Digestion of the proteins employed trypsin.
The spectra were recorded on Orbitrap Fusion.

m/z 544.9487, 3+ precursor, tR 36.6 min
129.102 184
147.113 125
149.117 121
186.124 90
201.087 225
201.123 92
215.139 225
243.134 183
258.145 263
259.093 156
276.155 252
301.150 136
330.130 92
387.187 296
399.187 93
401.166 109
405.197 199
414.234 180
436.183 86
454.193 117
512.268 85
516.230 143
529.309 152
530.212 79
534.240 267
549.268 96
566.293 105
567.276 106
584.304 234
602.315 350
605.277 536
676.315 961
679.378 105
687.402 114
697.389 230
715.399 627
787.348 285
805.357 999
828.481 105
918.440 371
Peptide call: GKDISTIIEAAEEEK
Chance of being right: 0.99
Other possibilities: none close
Chemical formula: C69H117N17O28 | Precursor mass error: -0.7 ppm | Bonds covered: 12 of 14 | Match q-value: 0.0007 | Measured neutral mass: 1631.824 Da | Residues the ladder does not order: G1-K2, S5-T6
Interpreted peaks:
y1-H2O: 129.102
y1: 147.113
b2: 186.124
int EA: 201.087
int IS: 201.123
int TI: 215.139
int IE: 243.134
y2-H2O: 258.145
int EE: 259.093
y2: 276.155
b3: 301.150
int AEE: 330.130
y3-H2O: 387.187
int EAAE: 401.166
y3: 405.197
b4: 414.234
y4-H2O: 516.230
y4: 534.240
b6-H2O: 584.304
b6: 602.315
y5: 605.277
y6: 676.315
a7: 687.402
b7-H2O: 697.389
b7: 715.399
y7-H2O: 787.348
y7: 805.357
b8: 828.481
y8: 918.440